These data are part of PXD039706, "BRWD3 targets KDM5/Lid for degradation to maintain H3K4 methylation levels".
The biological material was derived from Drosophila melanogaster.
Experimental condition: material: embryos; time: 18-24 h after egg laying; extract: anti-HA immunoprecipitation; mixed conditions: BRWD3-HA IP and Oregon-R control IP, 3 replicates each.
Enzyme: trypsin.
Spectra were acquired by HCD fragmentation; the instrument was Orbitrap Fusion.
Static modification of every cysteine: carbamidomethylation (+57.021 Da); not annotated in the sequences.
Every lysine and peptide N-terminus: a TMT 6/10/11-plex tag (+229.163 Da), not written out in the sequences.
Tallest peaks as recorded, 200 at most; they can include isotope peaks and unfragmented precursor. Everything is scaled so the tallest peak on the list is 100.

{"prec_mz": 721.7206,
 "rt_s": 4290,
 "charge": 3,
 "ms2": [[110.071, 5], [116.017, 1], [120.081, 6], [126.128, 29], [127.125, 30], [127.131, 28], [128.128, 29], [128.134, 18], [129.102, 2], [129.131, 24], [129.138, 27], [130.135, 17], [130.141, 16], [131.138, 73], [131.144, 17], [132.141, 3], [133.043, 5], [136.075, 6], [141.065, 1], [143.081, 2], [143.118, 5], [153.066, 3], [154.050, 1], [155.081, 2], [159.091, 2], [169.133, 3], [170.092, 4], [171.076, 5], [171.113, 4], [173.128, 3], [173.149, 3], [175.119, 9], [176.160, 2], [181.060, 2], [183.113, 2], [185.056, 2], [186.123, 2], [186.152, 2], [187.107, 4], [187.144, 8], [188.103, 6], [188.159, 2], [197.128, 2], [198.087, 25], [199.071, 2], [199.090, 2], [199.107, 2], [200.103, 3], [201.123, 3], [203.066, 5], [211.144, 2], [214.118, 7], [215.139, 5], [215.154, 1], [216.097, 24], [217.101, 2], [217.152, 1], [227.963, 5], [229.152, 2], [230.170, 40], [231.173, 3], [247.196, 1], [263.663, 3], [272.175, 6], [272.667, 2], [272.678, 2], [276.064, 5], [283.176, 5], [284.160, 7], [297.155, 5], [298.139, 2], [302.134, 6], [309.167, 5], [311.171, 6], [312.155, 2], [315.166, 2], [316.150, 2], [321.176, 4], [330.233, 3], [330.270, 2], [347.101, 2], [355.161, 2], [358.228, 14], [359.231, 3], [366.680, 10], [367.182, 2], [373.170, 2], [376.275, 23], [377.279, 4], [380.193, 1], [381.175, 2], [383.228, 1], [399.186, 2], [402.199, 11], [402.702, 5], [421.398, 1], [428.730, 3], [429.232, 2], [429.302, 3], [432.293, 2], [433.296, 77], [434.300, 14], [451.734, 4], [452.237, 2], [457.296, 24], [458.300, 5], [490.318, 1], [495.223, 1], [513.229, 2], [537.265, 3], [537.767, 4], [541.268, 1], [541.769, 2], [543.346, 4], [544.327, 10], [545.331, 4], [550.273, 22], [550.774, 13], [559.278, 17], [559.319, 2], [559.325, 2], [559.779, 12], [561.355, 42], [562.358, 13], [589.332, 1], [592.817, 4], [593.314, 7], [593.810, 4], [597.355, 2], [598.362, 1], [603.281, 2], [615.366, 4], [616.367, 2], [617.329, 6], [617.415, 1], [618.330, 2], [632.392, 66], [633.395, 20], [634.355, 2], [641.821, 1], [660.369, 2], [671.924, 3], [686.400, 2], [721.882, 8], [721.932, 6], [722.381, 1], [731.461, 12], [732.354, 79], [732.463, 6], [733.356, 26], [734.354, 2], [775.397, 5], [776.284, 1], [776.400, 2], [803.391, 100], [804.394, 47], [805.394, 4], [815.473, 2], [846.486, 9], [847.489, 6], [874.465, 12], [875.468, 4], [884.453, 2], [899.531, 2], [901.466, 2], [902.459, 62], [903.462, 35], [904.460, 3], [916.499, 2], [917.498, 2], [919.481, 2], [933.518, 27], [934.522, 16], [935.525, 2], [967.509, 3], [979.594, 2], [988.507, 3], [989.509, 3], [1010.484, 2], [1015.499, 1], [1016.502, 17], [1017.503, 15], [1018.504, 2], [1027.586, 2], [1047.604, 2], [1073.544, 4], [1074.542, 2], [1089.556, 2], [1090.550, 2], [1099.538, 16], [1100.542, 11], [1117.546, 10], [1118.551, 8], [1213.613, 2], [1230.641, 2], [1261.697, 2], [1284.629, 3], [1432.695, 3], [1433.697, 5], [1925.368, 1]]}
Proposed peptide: QVCDAVNTISDVAQGK - 0.99
Mods: only the fixed ones
Formula: C85[13C]8H157N23[15N]2O31S
Error: -0.3 ppm
Bonds covered: 15 of 15
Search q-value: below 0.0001
Explained peaks: {"126.13": "reporter ion", "127.13": "reporter ion", "127.13": "reporter ion", "128.13": "reporter ion", "128.13": "reporter ion", "129.13": "reporter ion", "129.14": "reporter ion", "130.14": "reporter ion", "130.14": "reporter ion", "131.14": "reporter ion", "131.14": "reporter ion", "132.14": "reporter ion M+1", "133.04": "C(cam) immonium", "143.12": "internal AV-28", "171.11": "internal AV", "173.13": "internal IS-28", "183.11": "internal IS-18", "185.06": "internal SD-18", "186.12": "internal VN-28", "187.14": "internal TI-28", "188.10": "internal NT-28", "197.13": "internal TI-18", "198.09": "internal NT-18", "199.09": "internal NT-18 M+1", "200.10": "internal AQ", "201.12": "internal IS", "203.07": "internal SD", "214.12": "internal VN", "215.14": "internal TI", "216.10": "internal NT", "217.10": "internal NT M+1", "217.15": "y2(2+)", "230.17": "intact tag", "231.17": "intact tag M+1", "272.67": "y3-17(2+)", "276.06": "internal CD", "297.16": "internal VNT-18", "298.14": "internal ISD-18", "302.13": "internal SDV", "315.17": "internal VNT", "316.15": "internal ISD", "330.23": "a1", "347.10": "internal CDA", "358.23": "b1", "359.23": "b1 M+1", "373.17": "internal SDVA", "376.28": "y1", "377.28": "y1 M+1", "429.30": "a2", "433.30": "y2", "434.30": "y2 M+1", "457.30": "b2", "458.30": "b2 M+1", "543.35": "y3-18", "544.33": "y3-17", "545.33": "y3-17 M+1", "561.36": "y3", "562.36": "y3 M+1", "589.33": "a3", "615.37": "y4-17", "616.37": "y4-17 M+1", "617.33": "b3", "618.33": "b3 M+1", "632.39": "y4", "633.40": "y4 M+1", "731.46": "y5", "732.35": "b4", "732.46": "y5 M+1", "733.36": "b4 M+1", "734.35": "b4 M+2", "775.40": "a5", "776.40": "a5 M+1", "803.39": "b5", "804.39": "b5 M+1", "805.39": "b5 M+2", "846.49": "y6", "847.49": "y6 M+1", "874.47": "a6", "875.47": "a6 M+1", "884.45": "b6-18", "902.46": "b6", "903.46": "b6 M+1", "904.46": "b6 M+2", "916.50": "y7-17", "917.50": "y7-17 M+1", "933.52": "y7", "934.52": "y7 M+1", "935.53": "y7 M+2", "988.51": "a7", "989.51": "a7 M+1", "1016.50": "b7", "1017.50": "b7 M+1", "1018.50": "b7 M+2", "1089.56": "a8", "1099.54": "b8-18", "1100.54": "b8-18 M+1", "1117.55": "b8", "1118.55": "b8 M+1", "1213.61": "b9-17", "1230.64": "b9", "1261.70": "y10", "1432.70": "b11"}